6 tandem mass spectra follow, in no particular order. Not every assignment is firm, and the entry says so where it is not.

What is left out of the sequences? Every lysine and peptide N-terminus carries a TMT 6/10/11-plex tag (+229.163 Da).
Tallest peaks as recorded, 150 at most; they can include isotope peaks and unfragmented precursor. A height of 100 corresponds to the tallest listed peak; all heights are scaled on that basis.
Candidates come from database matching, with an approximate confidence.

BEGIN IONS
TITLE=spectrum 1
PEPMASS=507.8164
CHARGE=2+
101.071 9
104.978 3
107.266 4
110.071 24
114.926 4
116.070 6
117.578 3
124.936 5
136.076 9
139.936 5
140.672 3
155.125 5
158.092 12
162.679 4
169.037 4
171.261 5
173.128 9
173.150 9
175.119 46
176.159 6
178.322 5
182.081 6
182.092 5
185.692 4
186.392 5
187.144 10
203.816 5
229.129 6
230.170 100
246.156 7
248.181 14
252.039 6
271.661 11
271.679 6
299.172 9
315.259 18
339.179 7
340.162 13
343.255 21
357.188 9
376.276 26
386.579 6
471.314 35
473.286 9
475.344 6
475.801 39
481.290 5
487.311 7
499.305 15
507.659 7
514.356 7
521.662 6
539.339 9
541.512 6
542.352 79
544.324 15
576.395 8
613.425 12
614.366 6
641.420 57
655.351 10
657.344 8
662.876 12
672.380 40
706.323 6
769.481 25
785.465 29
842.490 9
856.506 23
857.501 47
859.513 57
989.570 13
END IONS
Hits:
#1 LQAVQAR | 85%
#2 anything else | 15%
Error: -0.2 ppm
Share of listed intensity explained: 50%
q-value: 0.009
Peak assignments: 230.170 (tag ion); 542.352 (b3); 641.420 (b4); 175.119 (y1); 672.380 (y6); 471.314 (b2); 769.481 (b5); 343.255 (b1); 315.259 (a1); 544.324 (y5); 499.305 (precursor-NH3++); 158.092 (y1-NH3); 613.425 (a4); 655.351 (y6-NH3); 299.172 (int. QAV); 473.286 (y4); 357.188 (y3-NH3); 101.071 (imm. Q); 514.356 (a3); 246.156 (y2); 229.129 (y2-NH3)

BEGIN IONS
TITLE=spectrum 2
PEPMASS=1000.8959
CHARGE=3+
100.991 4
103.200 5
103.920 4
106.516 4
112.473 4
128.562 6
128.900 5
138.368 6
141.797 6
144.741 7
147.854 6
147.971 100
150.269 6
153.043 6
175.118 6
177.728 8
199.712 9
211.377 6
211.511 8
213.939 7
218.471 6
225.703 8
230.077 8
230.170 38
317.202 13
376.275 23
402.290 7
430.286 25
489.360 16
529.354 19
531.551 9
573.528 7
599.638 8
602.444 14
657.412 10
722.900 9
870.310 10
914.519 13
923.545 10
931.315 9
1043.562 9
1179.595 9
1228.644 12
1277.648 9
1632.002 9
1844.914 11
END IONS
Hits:
#1 SIVQQEEPNDELSKDEVILK | 99%
Error: +0.8 ppm
Share of listed intensity explained: 37%
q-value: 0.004
Peak assignments: 230.170 (tag ion); 430.286 (b2); 376.275 (y1); 529.354 (b3); 489.360 (y2); 602.444 (y3); 914.519 (b6); 317.202 (b1); 657.412 (b4); 1632.002 (y10); 1043.562 (b7); 402.290 (a2)

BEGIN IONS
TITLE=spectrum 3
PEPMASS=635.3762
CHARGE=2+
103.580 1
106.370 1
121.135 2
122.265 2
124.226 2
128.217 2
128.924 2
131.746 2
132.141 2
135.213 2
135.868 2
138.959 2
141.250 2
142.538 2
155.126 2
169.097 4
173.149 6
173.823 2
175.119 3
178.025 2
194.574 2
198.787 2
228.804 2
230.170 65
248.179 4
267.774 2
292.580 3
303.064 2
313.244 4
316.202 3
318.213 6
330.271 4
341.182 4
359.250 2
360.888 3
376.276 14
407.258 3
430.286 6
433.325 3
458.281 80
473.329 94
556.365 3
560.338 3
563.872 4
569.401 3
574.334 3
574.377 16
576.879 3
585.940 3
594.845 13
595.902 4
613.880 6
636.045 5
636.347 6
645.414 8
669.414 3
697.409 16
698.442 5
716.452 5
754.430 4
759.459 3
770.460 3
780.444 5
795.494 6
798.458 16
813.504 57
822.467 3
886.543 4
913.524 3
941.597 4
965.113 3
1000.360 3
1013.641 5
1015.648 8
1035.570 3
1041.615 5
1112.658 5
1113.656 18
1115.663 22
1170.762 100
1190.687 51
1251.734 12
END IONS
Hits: no reliable match

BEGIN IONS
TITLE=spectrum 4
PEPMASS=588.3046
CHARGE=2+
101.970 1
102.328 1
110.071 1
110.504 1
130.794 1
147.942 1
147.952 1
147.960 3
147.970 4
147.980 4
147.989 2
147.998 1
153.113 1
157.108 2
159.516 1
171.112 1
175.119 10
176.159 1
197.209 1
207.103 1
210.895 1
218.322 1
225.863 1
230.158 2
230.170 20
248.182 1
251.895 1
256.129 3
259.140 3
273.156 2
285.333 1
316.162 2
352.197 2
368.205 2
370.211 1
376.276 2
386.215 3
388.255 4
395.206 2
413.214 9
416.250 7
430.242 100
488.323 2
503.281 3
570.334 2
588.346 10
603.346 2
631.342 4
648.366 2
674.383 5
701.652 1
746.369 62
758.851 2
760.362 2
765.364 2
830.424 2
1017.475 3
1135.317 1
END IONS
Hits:
#1 WSQDPGTR | 65%
#2 anything else | 35%
Peak assignments: 430.242 (y4); 746.369 (b4); 230.170 (tag ion); 175.119 (y1); 413.214 (y4-NH3); 416.250 (b1); 631.342 (b3); 388.255 (a1); 503.281 (b2); 259.140 (y2-NH3); 256.129 (int. PGT); 603.346 (a3); 760.362 (y7); 316.162 (y3-NH3); 157.108 (y1-H2O)

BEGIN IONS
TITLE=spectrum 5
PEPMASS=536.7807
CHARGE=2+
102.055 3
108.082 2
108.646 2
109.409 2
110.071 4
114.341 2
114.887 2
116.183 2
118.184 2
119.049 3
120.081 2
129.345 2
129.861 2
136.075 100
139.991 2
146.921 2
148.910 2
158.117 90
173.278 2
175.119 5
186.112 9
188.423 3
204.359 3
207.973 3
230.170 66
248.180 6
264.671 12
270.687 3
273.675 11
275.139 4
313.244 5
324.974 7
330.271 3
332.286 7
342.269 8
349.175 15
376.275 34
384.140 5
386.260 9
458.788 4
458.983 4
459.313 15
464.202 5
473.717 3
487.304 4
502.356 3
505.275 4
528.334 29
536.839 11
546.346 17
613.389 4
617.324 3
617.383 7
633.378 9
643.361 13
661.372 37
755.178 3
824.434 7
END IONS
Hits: no peptide assigned

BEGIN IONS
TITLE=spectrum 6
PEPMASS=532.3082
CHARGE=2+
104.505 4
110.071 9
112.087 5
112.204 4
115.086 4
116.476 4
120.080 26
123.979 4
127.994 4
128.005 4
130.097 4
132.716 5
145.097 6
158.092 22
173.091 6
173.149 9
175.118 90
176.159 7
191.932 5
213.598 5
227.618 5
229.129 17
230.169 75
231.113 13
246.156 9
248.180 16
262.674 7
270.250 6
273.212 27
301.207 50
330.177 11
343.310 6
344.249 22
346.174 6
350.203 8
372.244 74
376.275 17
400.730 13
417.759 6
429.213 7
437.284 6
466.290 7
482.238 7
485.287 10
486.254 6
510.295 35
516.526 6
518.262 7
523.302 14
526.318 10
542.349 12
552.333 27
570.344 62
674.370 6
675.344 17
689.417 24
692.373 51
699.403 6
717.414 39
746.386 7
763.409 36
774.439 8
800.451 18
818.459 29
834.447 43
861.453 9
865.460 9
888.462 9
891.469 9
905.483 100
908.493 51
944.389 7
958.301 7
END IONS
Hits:
#1 AAPTFTAR | 85%
#2 anything else | 15%
Error: -0.6 ppm
Share of listed intensity explained: 61%
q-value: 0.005
Peak assignments: 175.118 (y1); 230.169 (tag ion); 372.244 (b2); 570.344 (b4); 692.373 (y6); 301.207 (b1); 717.414 (b5); 763.409 (y7); 818.459 (b6); 273.212 (a1); 552.333 (b4-H2O); 120.080 (imm. F); 689.417 (a5); 158.092 (y1-NH3); 344.249 (a2); 800.451 (b6-H2O); 229.129 (y2-NH3); 675.344 (y6-NH3); 523.302 (precursor-H2O++); 542.349 (a4); 330.177 (y3-NH3); 246.156 (y2); 518.262 (int. PTFTA); 746.386 (y7-NH3); 173.091 (int. TA); 699.403 (b5-H2O); 346.174 (int. PTF); 145.097 (int. TA-CO); 112.087 (imm. R-NH3)

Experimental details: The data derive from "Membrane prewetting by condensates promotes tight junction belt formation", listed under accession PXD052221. Source species: Canis lupus familiaris. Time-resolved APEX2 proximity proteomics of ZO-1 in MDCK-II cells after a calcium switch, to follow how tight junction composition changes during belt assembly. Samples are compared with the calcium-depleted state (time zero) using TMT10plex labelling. Digestion: trypsin. What were the spectra measured on? Orbitrap Fusion Lumos.